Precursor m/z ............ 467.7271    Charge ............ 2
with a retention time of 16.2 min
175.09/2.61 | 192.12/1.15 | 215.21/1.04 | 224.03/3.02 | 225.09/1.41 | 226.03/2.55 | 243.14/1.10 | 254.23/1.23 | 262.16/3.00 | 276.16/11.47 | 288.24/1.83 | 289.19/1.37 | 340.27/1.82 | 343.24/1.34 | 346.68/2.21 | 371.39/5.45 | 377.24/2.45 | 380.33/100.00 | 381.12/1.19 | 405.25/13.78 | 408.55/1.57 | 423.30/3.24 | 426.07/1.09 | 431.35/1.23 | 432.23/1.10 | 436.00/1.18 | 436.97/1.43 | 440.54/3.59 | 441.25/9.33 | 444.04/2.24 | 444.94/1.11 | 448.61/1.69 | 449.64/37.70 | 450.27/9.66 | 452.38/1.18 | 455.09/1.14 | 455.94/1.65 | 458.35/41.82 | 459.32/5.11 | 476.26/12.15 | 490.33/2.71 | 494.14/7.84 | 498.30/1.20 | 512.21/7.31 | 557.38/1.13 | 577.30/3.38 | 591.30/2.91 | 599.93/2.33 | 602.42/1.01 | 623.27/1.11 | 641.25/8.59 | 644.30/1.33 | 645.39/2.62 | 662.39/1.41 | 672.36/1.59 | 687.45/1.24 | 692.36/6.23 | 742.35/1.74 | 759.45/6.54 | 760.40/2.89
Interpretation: ELDTAETR 0.99
PTMs: none | Calculated monoisotopic mass: 933.4403 Da | Precursor error: -0.7 ppm | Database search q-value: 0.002 | Measured neutral mass: 933.440 Da | Stretches of unproven order: E1-L2
Peak annotations: y1 175.09, y2 276.16, y6^2 346.68, y3 405.25, b4-H2O 441.25, precursor-H2O^2 458.35, y4 476.26, b5-H2O 512.21, y5 577.30, b6-H2O 641.25, y6 692.36, b7 760.40

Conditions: The sample was obtained from Haloferax volcanii. Recorded for this sample: strain: H66; genotype: wild type; material: cells; extract: cytosolic fraction; medium: Hv-Ca medium with uracil; time: exponential phase (OD650 0.6-0.74). Proteins were subjected to digestion with trypsin. Fragmentation by CID; spectra measured on LTQ Orbitrap Velos. MS2 resolution: low (0.5 m/z tolerance).